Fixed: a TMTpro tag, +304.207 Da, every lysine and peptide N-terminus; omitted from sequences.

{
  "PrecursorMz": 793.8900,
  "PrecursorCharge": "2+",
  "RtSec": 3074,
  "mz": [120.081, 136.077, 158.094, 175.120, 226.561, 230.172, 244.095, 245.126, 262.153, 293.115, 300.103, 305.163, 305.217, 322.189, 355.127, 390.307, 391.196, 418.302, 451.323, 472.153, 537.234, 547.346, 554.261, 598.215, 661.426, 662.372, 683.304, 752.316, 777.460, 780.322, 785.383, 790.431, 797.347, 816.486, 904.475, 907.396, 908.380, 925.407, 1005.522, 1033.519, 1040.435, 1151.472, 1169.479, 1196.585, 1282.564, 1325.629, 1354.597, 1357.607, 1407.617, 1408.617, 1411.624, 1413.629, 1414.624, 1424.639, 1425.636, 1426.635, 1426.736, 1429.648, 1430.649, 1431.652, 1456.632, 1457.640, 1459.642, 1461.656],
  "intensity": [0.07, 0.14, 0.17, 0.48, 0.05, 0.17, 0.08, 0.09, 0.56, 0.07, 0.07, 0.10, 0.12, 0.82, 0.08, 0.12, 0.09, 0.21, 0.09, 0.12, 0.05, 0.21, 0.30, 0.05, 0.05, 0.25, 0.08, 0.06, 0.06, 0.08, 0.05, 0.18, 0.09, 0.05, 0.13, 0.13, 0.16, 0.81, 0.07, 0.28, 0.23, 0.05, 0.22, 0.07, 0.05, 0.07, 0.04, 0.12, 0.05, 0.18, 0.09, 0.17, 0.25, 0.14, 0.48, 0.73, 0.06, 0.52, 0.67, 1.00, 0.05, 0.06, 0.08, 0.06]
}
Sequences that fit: {"LEDQNEYESR": "near certain"}
PTMs: only the fixed ones | Molecular formula: C60[13C]7H104N16[15N]2O26 | Source protein: Oxysterol-binding protein-related protein 9 (Osbpl9, A2A8Z1) | Location: 657-666 | Measured neutral mass: 1585.765 Da
Ions assigned: {"925.407": "y7", "262.153": "y2", "175.120": "y1", "554.261": "y4", "1033.519": "b6", "662.372": "b3", "1040.435": "y8", "1169.479": "y9", "547.346": "b2", "418.302": "b1", "790.431": "b4", "158.094": "y1-NH3", "908.380": "y7-NH3", "136.077": "imm Y", "904.475": "b5", "907.396": "y7-H2O", "390.307": "a1", "305.217": "tag ion", "797.347": "y6", "245.126": "y2-NH3", "391.196": "y3", "683.304": "y5", "780.322": "y6-NH3", "244.095": "DQ internal", "293.115": "EY internal", "1325.629": "b8", "1196.585": "b7", "1005.522": "a6", "785.383": "precursor-NH3++", "1151.472": "y9-H2O", "537.234": "y4-NH3"}

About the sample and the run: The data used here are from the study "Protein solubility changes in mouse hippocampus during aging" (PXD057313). Material from Mus musculus was analysed. Experimental condition: run type: fraction series; material: hippocampus; fraction: 11. Peptides were generated by digestion with trypsin. Fragment spectra were generated by HCD and measured on Orbitrap Exploris 480.